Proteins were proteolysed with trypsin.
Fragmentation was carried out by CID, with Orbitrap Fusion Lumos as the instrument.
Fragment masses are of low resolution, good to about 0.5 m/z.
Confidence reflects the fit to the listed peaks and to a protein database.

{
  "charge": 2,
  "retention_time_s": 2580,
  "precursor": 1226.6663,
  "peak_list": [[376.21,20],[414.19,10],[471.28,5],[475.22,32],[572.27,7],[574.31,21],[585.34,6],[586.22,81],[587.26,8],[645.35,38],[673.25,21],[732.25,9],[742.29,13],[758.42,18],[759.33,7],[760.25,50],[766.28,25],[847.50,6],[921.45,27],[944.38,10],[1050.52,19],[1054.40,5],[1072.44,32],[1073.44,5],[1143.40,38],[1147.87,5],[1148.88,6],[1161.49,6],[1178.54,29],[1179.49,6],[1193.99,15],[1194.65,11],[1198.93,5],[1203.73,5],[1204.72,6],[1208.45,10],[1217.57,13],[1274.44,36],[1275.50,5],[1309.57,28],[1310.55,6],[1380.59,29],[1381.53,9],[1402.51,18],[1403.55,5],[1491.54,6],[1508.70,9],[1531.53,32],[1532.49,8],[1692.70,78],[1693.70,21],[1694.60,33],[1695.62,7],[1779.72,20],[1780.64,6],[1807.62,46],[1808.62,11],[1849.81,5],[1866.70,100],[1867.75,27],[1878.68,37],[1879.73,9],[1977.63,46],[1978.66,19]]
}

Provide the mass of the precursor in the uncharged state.
Multiplying (m/z − 1.00728) by 2 gives a neutral mass of 2451.318 Da.

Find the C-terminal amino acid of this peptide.
Lysine, symbol K.

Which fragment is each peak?
y1	376.21
b2	414.19
b3	471.28
y2	475.22
y3	574.31
b4	586.22
b4 M+1	587.26
y4	645.35
b5	673.25
a6	732.25
b6-H2O	742.29
y5	758.42
y5 M+1	759.33
b6	760.25
y6	921.45
b8	944.38
y7	1050.52
b9-H2O	1054.40
b9	1072.44
b9 M+1	1073.44
b10	1143.40
y8-NH3	1161.49
y8	1178.54
y8 M+1	1179.49
p-H2O²⁺	1217.57
b11	1274.44
b11 M+1	1275.50
y9	1309.57
y9 M+1	1310.55
y10	1380.59
y10 M+1	1381.53
b12	1402.51
b12 M+1	1403.55
y11-NH3	1491.54
y11	1508.70
b13	1531.53
b13 M+1	1532.49
y13	1692.70
y13 M+1	1693.70
b14	1694.60
b14 M+1	1695.62
y14	1779.72
y14 M+1	1780.64
b15	1807.62
b15 M+1	1808.62
y15-NH3	1849.81
y15	1866.70
y15 M+1	1867.75
b16	1878.68
b16 M+1	1879.73

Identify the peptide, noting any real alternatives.
[TMT6plex]-ALGDSSPSQAMQEYIAVVK[TMT6plex]
Confidence: confident

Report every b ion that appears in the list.
b2, b3, b4, b5, b6, b8, b9, b10, b11, b12, b13, b14, b15 and b16.

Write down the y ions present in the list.
y1, y2, y3, y4, y5, y6, y7, y8, y9, y10, y11, y13, y14 and y15.